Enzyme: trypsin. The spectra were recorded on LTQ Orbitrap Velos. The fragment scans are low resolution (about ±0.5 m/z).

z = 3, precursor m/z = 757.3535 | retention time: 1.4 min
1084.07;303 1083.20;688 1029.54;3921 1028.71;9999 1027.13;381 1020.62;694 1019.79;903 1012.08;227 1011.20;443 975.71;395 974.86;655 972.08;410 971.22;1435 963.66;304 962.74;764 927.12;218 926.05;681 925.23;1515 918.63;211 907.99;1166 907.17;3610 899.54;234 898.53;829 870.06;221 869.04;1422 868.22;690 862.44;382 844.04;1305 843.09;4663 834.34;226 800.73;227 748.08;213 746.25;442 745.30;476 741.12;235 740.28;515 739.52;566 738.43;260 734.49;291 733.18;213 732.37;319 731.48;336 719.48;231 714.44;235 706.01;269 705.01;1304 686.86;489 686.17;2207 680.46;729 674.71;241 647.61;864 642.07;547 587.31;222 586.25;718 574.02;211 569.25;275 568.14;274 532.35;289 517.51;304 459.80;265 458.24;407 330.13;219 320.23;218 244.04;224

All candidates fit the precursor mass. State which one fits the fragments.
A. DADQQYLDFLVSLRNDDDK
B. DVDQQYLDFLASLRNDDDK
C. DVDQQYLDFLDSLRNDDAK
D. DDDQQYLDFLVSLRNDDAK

The answer is DVDQQYLDFLDSLRNDDAK, option C.

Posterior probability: 0.99
Identified fragments: [(1028.71, "y17^2+"), (843.09, "y14^2+"), (907.17, "y15^2+"), (686.17, "y17^3+"), (971.22, "y16^2+"), (705.01, "y12^2+"), (1019.79, "y17-18^2+ or y17-17^2+"), (647.61, "y11^2+"), (586.25, "b5"), (458.24, "b4"), (862.44, "b7"), (1027.13, "b17^2+"), (569.25, "b5-17"), (587.31, "b5 iso1"), (330.13, "b3"), (574.02, "y10^2+")]